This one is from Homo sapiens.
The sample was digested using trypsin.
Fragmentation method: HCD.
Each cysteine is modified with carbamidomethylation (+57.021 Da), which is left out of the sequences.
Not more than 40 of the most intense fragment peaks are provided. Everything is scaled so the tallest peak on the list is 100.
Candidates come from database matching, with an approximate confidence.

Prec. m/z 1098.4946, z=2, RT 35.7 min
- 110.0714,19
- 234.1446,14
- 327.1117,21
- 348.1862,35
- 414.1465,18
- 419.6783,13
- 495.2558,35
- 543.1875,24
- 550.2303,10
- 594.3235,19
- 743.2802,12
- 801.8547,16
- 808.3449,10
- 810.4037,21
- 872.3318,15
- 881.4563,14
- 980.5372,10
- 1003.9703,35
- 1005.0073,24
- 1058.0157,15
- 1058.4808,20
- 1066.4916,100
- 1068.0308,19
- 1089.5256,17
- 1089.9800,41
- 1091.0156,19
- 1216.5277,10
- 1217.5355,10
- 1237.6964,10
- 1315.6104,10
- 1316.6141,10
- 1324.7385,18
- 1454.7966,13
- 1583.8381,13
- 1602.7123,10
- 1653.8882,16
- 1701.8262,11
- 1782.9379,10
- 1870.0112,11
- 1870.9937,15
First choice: [Acetyl]-M[Oxidation]HSEAEESKEVATDVFNSK
Posterior probability: 99%
Error: +2.6 ppm | Source protein: Tumor necrosis factor alpha-induced protein 8 (TNFAIP8, O95379) | Species: Homo sapiens
Ions assigned: imm(H) 110.0714; y(2) 234.1446; b(2) 327.1117; y(3) 348.1862; b(3) 414.1465; y(4) 495.2558; b(4) 543.1875; y(5) 594.3235; y(7) 810.4037; y(18)^2+ 1003.9703; p-CH4SO^2+ 1066.4916; p-NH3^2+ 1089.9800